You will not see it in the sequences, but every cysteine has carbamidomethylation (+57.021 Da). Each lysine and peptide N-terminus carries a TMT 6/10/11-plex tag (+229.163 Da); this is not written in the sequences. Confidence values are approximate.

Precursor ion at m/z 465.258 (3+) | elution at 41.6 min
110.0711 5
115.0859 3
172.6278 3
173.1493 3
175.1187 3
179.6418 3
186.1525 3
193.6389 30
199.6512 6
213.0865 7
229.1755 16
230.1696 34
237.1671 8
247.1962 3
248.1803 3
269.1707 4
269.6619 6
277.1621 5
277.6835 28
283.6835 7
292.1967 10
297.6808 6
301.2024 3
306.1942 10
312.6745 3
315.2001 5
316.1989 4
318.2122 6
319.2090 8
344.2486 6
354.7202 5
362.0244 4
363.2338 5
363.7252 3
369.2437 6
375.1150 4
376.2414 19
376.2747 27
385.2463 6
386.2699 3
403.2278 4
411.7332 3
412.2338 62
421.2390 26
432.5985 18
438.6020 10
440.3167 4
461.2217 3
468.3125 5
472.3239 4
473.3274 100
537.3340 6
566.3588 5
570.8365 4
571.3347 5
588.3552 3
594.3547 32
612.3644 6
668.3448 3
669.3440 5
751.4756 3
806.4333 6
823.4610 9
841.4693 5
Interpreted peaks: 473.33 is y2, 230.17 is tag ion, 376.27 is y1, 237.17 is y2^2, 806.43 is b5, 571.33 is y3-17, 461.22 is b6^2, 588.36 is b3
Proposed peptides:
#1 MRASMDPK - 0.80
#2 RMASMDPK - 0.10
Observed mass: 1392.752 Da

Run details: The origin of the sample is Homo sapiens. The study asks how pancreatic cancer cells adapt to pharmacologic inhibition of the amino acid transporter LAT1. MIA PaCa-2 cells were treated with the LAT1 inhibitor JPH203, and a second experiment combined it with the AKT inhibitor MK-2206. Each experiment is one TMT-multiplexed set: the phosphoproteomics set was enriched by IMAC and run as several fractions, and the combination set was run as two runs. Cleaved with trypsin. The instrument in this experiment was Q Exactive.